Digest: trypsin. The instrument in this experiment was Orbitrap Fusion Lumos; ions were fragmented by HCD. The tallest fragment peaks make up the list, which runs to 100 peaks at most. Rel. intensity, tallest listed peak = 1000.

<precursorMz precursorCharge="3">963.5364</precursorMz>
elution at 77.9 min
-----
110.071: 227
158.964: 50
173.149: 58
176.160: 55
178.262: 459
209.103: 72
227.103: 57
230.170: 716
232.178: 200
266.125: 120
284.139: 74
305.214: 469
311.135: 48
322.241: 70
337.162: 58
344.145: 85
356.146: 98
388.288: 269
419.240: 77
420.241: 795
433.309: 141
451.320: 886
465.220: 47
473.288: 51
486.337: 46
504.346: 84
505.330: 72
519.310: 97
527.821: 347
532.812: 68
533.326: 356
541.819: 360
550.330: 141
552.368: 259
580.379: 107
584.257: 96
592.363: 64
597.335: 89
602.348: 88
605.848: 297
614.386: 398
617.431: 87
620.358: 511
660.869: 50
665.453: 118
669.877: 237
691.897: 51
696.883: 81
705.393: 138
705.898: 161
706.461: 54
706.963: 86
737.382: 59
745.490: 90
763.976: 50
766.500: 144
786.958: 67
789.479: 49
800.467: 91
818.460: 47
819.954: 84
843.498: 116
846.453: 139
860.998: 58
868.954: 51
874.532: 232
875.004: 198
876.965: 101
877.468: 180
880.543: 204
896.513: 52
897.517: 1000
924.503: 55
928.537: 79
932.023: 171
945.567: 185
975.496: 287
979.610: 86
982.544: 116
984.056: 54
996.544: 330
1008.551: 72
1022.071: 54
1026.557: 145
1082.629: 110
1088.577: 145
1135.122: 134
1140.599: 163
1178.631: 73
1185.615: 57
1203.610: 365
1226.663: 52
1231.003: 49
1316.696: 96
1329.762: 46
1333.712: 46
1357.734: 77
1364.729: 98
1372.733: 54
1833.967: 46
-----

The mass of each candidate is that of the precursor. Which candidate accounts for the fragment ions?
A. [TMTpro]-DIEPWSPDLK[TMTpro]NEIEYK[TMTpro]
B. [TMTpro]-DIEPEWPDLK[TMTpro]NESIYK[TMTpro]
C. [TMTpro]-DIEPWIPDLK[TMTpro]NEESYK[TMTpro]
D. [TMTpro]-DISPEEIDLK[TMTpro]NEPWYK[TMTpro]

It's D: [TMTpro]-DISPEEIDLK[TMTpro]NEPWYK[TMTpro]. b and y ions matched in the spectrum: 5 for A, 5 for B, 5 for C and 22 for D.

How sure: 0.99
What each peak is: 451.320: y1; 614.386: y2; 800.467: y3; 897.517: y4; 1026.557: y5; 1140.599: y6; 786.958: y7++; 843.498: y8++; 1022.071: y11++; 1135.122: y13++; 1178.631: y14++; 420.241: b1; 533.326: b2; 620.358: b3; 846.453: b5; 975.496: b6; 1088.577: b7; 1203.610: b8; 1316.696: b9; 875.004: b10++; 932.023: b11++; 996.544: b12++; 433.309: y1-H2O; 1008.551: y5-H2O; 1226.663: y15-NH3++; 602.348: b3-H2O; 505.330: a2; 592.363: a3; 818.460: a5; 227.103: int. PE; 284.139: int. PW; 356.146: int. PEE; 584.257: int. PEEID; 789.479: int. LK[TMTpro]NE; 305.214: intact tag